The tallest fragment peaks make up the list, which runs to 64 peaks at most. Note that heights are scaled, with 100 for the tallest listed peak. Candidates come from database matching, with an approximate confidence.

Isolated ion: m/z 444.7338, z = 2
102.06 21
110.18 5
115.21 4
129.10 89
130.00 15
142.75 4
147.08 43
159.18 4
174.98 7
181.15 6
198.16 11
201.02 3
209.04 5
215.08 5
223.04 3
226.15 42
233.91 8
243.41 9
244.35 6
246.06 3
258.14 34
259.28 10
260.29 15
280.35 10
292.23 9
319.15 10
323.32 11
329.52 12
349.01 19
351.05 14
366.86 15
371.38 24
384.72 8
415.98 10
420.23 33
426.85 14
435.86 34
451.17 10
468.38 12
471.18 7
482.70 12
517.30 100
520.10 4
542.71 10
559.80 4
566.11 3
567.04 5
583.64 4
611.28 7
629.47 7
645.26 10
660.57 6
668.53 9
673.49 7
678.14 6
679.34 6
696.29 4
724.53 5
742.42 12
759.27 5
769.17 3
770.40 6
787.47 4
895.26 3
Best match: ENKPC(cam)IK
How sure: firm
Also possible: none
Calculated monoisotopic mass: 887.4535 Da | Precursor error: -0.5 ppm | Explained intensity: 50% | Cleavages seen: 5 of 6 | Neutral mass: 887.453 Da | Residues the ladder does not order: E1-N2
Identified fragments:
mz,ion
147.08,y1
260.29,y2
420.23,y3
517.30,y4
645.26,y5
323.32,y5++
742.42,b6
129.10,y1-H2O
226.15,b2-H2O
451.17,b4-H2O
611.28,b5-H2O
102.06,a1
435.86,precursor-H2O++

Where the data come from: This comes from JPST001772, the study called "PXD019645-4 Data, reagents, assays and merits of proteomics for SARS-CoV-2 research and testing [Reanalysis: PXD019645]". Enzyme: trypsin. Run on Orbitrap Fusion Lumos. The fragment scans are low resolution (about ±0.5 m/z).